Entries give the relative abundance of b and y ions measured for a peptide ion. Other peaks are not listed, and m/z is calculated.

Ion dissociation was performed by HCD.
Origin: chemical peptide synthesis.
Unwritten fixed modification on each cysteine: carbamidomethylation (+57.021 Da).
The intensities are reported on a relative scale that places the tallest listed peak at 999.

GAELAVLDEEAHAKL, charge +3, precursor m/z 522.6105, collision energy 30
129.066	810	b2
132.102	52	y1
234.650	7	y4^2
258.108	805	b3
260.197	155	y2
270.169	17	y5^2
331.234	152	y3
334.690	8	y6^2
371.193	153	b4
399.211	100	y7^2
442.230	139	b5
456.725	310	y8^2
468.293	174	y4
513.267	999	y9^2
539.330	156	y5
541.298	33	b6
562.801	476	y10^2
598.320	494	y11^2
654.862	204	y12^2
668.373	144	y6
719.383	67	y13^2
797.415	227	y7
912.442	781	y8
1025.526	587	y9
1124.595	116	y10
1195.632	45	y11

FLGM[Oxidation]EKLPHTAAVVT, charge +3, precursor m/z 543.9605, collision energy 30
110.071	8	Imm-H
120.066	568	y1
219.134	89	y2
261.160	97	b2
318.181	31	b3
465.217	25	b4
535.279	51	b9^2
585.802	86	b10^2
594.259	21	b5
621.321	247	b11^2
656.840	999	b12^2
656.850	999	y12^2
706.374	388	b13^2
722.354	12	b6
741.903	17	y14^2
755.908	45	b14^2
835.438	32	b7
1069.550	13	b9
1312.672	4	b12
1312.693	4	y12

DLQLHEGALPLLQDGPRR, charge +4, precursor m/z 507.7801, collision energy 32
175.119	189	y1
229.118	89	b2
243.151	303	y4^2
351.205	241	y9^3
357.177	42	b3
364.694	31	y6^2
421.236	204	y7^2
477.778	141	y8^2
485.294	223	y4
520.286	190	y14^3
526.304	999	y9^2
557.981	58	y15^3
582.846	57	y10^2
607.320	47	b5
638.362	108	y17^3
646.875	191	y12^2
711.397	209	y13^2
736.362	60	b6
779.926	79	y14^2
841.464	24	y7
864.421	289	b8
977.505	57	b9

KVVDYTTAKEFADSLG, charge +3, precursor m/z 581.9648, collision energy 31
189.123	521	y2
228.171	155	b2
276.155	47	y3
327.239	244	b3
442.266	424	b4
568.303	194	b10^2
605.329	387	b5
641.838	270	b11^2
677.356	505	b12^2
706.377	306	b6
734.870	999	b13^2
778.386	705	b14^2
807.425	228	b7
878.462	545	b8
1006.557	94	b9

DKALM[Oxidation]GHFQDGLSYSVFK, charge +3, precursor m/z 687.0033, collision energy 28
147.113	242	y1
197.128	8	y3^2
244.129	313	b2
294.181	392	y2
315.166	194	b3
385.187	152	b7^2
393.250	56	y3
428.250	70	b4
458.721	82	b8^2
480.282	105	y4
522.750	158	b9^2
572.288	18	y10^2
575.286	32	b5
580.264	178	b10^2
608.774	90	b11^2
632.307	32	b6
645.822	44	y11^2
665.316	146	b12^2
708.832	91	b13^2
714.351	83	y12^2
730.377	331	y6
742.862	170	y13^2
769.366	156	b7
790.364	36	b14^2
816.380	286	y14^2
833.880	85	b15^2
843.461	85	y7
872.922	473	y15^2
883.414	34	b16^2
900.483	328	y8
908.440	999	y16^2
916.435	120	b8
956.949	32	b17^2
1015.509	329	y9
1143.568	157	y10
1290.636	96	y11

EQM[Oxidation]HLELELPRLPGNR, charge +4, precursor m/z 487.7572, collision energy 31
175.119	50	y1
222.122	26	y4^2
270.496	24	y7^3
289.162	5	y2
308.191	5	y8^3
346.183	11	y3
356.714	23	y6^2
405.241	999	y7^2
443.236	76	y4
461.783	639	y8^2
515.295	98	y13^3
526.304	821	y9^2
542.203	19	b4
556.320	38	y5
564.307	160	y14^3
582.846	607	y10^2
647.367	297	y11^2
703.909	197	y12^2
772.439	37	y13^2
784.329	7	b6

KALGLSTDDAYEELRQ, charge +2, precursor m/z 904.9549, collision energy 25
147.076	361	y1
200.139	237	b2
303.178	205	y2
313.223	490	b3
370.245	205	b4
416.262	608	y3
483.329	999	b5
545.304	439	y4
570.361	323	b6
671.409	164	b7
674.347	330	y5
786.436	487	b8
805.389	845	y14^2
831.920	999	b15^2
837.410	252	y6
840.907	860	y15^2
901.463	562	b9
908.447	926	y7
1023.474	594	y8
1138.501	424	y9
1239.549	551	y10
1264.606	151	b12
1326.581	944	y11
1393.648	165	b13
1439.665	200	y12
1496.686	394	y13

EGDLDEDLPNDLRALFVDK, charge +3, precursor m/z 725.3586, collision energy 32
147.113	274	y1
187.071	61	b2
262.140	166	y2
302.098	229	b3
361.208	128	y3
415.182	41	b4
481.295	128	y8^2
508.277	108	y4
595.830	77	y10^2
644.356	999	y11^2
700.898	559	y12^2
758.412	567	y13^2
822.933	467	y14^2
880.447	893	y15^2
936.989	111	y16^2
961.583	63	y8
994.502	77	y17^2
1287.706	104	y11

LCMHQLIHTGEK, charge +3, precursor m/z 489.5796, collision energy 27
147.113	191	y1
274.122	257	b2
286.145	91	y5^2
333.177	32	y3
335.644	40	b5^2
342.687	23	y6^2
392.186	23	b6^2
434.225	176	y4
463.259	28	y8^2
517.257	85	b8^2
531.788	380	y9^2
567.781	30	b9^2
571.283	239	y5
596.292	36	b10^2
597.308	765	y10^2
660.813	151	b11^2
670.280	132	b5
677.324	999	y11^2
684.367	212	y6
783.364	175	b6
797.452	92	y7
896.448	79	b7
925.510	120	y8
1062.569	23	y9

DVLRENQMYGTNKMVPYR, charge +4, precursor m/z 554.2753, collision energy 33
175.119	859	y1
215.103	339	b2
364.190	70	b6^2
397.223	55	y6^2
428.220	104	b7^2
435.235	999	y3
454.245	99	y7^2
533.279	507	y9^2
534.303	615	y4
613.330	195	b5
614.811	740	y10^2
665.344	800	y5
667.333	813	y16^3
680.331	252	y11^2
727.373	197	b6
793.439	181	y6
855.432	395	b7
907.482	114	y7
1065.551	107	y9